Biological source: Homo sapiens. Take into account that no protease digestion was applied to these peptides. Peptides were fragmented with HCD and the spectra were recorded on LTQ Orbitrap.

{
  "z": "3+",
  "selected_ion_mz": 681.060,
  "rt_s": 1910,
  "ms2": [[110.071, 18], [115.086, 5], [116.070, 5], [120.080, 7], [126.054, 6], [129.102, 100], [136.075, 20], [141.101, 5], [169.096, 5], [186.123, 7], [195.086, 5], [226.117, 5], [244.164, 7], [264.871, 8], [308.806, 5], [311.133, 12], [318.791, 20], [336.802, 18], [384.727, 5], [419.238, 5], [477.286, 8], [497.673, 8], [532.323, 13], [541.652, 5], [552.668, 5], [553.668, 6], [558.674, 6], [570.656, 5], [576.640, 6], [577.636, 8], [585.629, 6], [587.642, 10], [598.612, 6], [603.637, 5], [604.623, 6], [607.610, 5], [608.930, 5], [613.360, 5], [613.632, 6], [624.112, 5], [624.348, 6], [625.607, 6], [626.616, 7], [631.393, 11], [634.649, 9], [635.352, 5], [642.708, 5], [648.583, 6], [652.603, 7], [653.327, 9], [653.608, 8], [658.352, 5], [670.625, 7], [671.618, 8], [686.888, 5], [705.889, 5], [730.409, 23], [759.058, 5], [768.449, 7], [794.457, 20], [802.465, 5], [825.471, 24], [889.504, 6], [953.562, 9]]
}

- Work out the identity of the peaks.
  y(1)	116.070
y(3)	419.238
y(4)	532.323
y(5)	631.393
y(6)	768.449
y(6)^2	384.727
y(7)	825.471
y(8)	953.562
y(8)^2	477.286
y(11)^2	613.360
y(12)^2	686.888
y(13)^2	730.409
y(14)^2	794.457
b(13)^2	705.889
Imm-H	110.071
Imm-F	120.080

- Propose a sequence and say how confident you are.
  [-17.0265]-QTIKKSFSGKKGHVLFRP, 99%

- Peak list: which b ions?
  b13.

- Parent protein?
  Inter-alpha-trypsin inhibitor heavy chain H1 (ITIH1, P19827), residues 219 to 236.